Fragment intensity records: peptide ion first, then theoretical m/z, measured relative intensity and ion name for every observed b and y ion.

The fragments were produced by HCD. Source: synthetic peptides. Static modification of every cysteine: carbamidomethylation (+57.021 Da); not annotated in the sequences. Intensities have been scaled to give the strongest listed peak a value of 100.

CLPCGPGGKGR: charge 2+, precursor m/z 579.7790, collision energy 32
885.436  93 <y9>
788.383  11 <y8>
628.353  21 <y7>
571.331  12 <y6>
499.764  4 <y10(2+)>
474.278  2 <y5>
443.222  100 <y9(2+)>
417.257  1 <y4>
394.695  6 <y8(2+)>
371.175  1 <b3>
314.680  1 <y7(2+)>
286.169  1 <y6(2+)>
274.122  15 <b2>
232.140  2 <y2>
175.119  9 <y1>

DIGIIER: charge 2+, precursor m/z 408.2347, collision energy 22
700.435  1 <y6>
587.351  100 <y5>
530.330  5 <y4>
512.308  1 <b5>
417.246  18 <y3>
399.224  4 <b4>
350.721  1 <y6(2+)>
304.162  2 <y2>
294.179  1 <y5(2+)>
286.140  9 <b3>
265.668  1 <y4(2+)>
229.118  15 <b2>
175.119  2 <y1>

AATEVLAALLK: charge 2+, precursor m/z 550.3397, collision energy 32
957.598  34 <y9>
856.550  41 <y8>
727.508  100 <y7>
628.439  82 <y6>
585.324  6 <b6>
515.355  42 <y5>
479.303  6 <y9(2+)>
472.240  8 <b5>
444.318  20 <y4>
373.281  18 <y3>
373.172  10 <b4>
260.197  30 <y2>
244.129  18 <b3>
147.113  39 <y1>
143.081  29 <b2>

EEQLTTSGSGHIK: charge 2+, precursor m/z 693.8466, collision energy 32
1128.601  9 <y11>
1000.542  38 <y10>
887.458  100 <y9>
786.410  64 <y8>
685.363  42 <y7>
598.331  24 <y6>
454.277  10 <y4>
387.151  25 <b3>
259.092  13 <b2>

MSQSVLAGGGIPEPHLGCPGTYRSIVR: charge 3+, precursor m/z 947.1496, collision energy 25
1247.155  12 <y24(2+)>
1203.639  9 <y23(2+)>
1154.105  87 <y22(2+)>
1098.561  44 <b12>
1097.563  68 <y21(2+)>
1062.044  100 <y20(2+)>
1033.534  22 <y19(2+)>
1005.023  12 <y18(2+)>
1001.508  5 <b11>
976.512  7 <y17(2+)>
919.970  61 <y16(2+)>
888.424  6 <b10>
871.444  4 <y15(2+)>
831.403  3 <b9>
806.922  20 <y14(2+)>
717.360  8 <b7>
689.867  2 <y12(2+)>
646.323  8 <b6>
633.325  6 <y11(2+)>
533.239  10 <b5>
524.799  2 <y9(2+)>
434.170  10 <b4>
347.138  5 <b3>
175.119  4 <y1>

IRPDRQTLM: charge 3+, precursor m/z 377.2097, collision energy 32
638.373  9 <b5>
482.272  33 <b4>
434.243  92 <b7(2+)>
383.720  41 <b6(2+)>
319.690  41 <b5(2+)>
270.192  35 <b2>
150.058  100 <y1>

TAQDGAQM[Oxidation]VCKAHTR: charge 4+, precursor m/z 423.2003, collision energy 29
772.388  25 <y6>
695.322  73 <y12(2+)>
637.808  31 <y11(2+)>
612.358  19 <y5>
609.298  23 <y10(2+)>
573.779  46 <y9(2+)>
509.750  100 <y8(2+)>
484.263  42 <y4>
463.884  67 <y12(3+)>
436.232  63 <y7(2+)>
425.541  23 <y11(3+)>
413.226  29 <y3>
386.698  66 <y6(2+)>
382.855  18 <y9(3+)>
276.167  17 <y2>
175.119  27 <y1>
173.092  88 <b2>

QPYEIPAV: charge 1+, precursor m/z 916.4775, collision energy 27
799.398  6 <b7>
728.361  5 <b6>
631.309  100 <b5>
518.225  56 <b4>
399.260  16 <y4>
389.182  12 <b3>
286.176  90 <y3>
226.119  7 <b2>
189.123  3 <y2>

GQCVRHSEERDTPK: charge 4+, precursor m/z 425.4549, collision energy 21
549.762  7 <y9(2+)>
547.930  3 <y13(3+)>
505.244  100 <y12(3+)>
485.885  8 <b12(3+)>
481.233  7 <y8(2+)>
477.714  5 <b8(2+)>
451.901  11 <y11(3+)>
418.878  7 <y10(3+)>
373.196  9 <y6(2+)>
366.844  3 <y9(3+)>
301.147  2 <b5(2+)>
186.087  15 <b2>
147.113  2 <y1>